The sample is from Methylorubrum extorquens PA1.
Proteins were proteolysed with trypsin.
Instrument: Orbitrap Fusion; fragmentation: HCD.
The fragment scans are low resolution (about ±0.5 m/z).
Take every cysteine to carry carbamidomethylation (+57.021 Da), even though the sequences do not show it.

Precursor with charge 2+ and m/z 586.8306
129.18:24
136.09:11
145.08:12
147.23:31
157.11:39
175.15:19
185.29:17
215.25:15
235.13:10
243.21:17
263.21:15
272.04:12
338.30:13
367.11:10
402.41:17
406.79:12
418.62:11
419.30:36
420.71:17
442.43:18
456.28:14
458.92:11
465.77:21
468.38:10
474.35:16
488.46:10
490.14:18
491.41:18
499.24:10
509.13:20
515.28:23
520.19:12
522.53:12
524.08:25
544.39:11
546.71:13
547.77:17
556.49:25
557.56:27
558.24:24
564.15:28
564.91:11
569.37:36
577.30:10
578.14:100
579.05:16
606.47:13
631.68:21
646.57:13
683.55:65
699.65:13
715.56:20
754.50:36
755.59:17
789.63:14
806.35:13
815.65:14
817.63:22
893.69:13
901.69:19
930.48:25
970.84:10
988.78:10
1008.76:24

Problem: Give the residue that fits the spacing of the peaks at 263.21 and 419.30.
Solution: The residue mass of arginine (R) is 156.10, which matches the gap of 156.09.

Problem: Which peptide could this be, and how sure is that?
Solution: YVRAPAGPVSR
Conf.: secure, 99%

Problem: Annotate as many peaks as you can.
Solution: 157.11 = y1-H2O; 175.15 = y1; 235.13 = a2; 263.21 = b2; 402.41 = b3-NH3; 419.30 = b3; 490.14 = b4; 515.28 = y5; 569.37 = b5-H2O or y6-NH3; 578.14 = precursor-H2O^2; 683.55 = y7; 715.56 = b7; 754.50 = y8; 755.59 = y8 iso1

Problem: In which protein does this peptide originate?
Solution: Uncharacterized protein (BK022_07065, A0A1S1P2M6), residues 15 to 25; the same sequence is also encoded elsewhere (other genes: 1).

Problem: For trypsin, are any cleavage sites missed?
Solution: It contains 1, located after R3.